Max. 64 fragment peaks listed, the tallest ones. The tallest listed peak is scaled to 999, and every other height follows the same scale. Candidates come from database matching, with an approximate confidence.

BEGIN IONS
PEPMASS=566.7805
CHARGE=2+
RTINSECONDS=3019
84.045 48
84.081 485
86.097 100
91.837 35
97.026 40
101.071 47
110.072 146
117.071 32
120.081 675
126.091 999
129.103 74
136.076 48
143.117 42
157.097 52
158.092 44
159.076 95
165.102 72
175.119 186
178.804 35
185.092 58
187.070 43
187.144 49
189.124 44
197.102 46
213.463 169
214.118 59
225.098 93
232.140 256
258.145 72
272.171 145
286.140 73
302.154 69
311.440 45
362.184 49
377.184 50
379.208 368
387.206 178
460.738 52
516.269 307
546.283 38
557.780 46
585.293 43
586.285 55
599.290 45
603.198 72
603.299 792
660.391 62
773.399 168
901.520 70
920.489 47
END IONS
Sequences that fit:
  [Gln->pyro-Glu]-QTFK[Acetyl]SHFGR [very high, 99%]
Modified residues: cyclisation to pyroglutamate on the N-terminus and acetylation on K4 | Theoretical neutral mass: 1131.5461 Da | Explained intensity: 70% | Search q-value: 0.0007 | Neutral mass: 1131.546 Da | Order not shown by the fragments: Q1-T2
Assigned peaks: a1 at 84.05, immonium Q at 101.07, immonium H at 110.07, immonium F at 120.08, immonium K(ac)-NH3 at 126.09, immonium K(ac) at 143.12, y1-NH3 at 158.09, y1 at 175.12, a2 at 185.09, internal-SH-CO at 197.10, internal-SH at 225.10, y2 at 232.14, internal-K[Acetyl]S at 258.15, y5^2+ at 302.15, y3-NH3 at 362.18, y3 at 379.21, y6^2+ at 387.21, y7^2+ at 460.74, y4 at 516.27, p-H2O^2+ at 557.78, y5-H2O at 585.29, b5-H2O at 599.29, y5 at 603.30, y6 at 773.40

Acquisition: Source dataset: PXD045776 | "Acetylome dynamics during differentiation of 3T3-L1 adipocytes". The analysed material came from Mus musculus. Sample conditions: strain: 3T3-L1; material: differentiating adipocyte cells; extract: acetyl-lysine peptide immunoaffinity enrichment. The peptides result from digestion with trypsin. Instrument for these spectra: Q Exactive HF.